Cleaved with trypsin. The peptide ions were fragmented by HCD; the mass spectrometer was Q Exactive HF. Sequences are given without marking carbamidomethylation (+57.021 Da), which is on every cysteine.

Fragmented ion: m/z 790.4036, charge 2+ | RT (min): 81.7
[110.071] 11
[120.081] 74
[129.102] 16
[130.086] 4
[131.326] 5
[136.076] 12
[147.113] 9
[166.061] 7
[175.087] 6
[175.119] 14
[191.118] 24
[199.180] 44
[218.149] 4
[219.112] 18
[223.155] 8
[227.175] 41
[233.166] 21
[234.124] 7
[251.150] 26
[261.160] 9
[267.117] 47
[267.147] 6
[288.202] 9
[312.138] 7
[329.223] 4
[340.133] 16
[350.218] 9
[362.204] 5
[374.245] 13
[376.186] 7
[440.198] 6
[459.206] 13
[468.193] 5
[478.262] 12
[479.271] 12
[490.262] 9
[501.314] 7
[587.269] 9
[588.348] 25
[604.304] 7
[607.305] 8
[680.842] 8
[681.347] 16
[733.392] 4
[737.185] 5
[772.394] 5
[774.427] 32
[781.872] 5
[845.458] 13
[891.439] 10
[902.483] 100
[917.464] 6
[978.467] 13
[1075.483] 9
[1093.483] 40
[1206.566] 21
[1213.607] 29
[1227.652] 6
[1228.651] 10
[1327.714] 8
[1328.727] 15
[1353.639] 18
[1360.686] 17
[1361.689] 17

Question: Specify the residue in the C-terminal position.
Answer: Lysine, i.e. K.

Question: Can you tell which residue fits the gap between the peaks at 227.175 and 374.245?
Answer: With a residue mass of 147.068, phenylalanine (F) matches the gap of 147.070.

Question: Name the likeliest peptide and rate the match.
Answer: IIFIDSTWNQTNK
Conf.: probable, 90%

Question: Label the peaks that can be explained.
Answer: 120.081 (imm(F)), 129.102 (y1-H2O), 130.086 (y1-NH3), 147.113 (y1), 199.180 (a2), 227.175 (b2), 261.160 (y2), 362.204 (y3), 374.245 (b3), 376.186 (int. FID), 490.262 (y4), 587.269 (y5-NH3), 604.304 (y5), 891.439 (y7), 978.467 (y8), 1075.483 (y9-H2O), 1093.483 (y9), 1206.566 (y10), 1353.639 (y11)

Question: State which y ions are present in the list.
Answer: y1, y2, y3, y4, y5, y7, y8, y9, y10 and y11.

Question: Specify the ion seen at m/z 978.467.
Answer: What appears at m/z 978.467 is y8, namely the last 8 residues (STWNQTNK), charge 1+.

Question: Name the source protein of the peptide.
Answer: tRNA-uridine aminocarboxypropyltransferase 1 (DTWD1, Q8N5C7), residues 202 to 214.

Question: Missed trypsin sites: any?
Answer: The peptide contains none.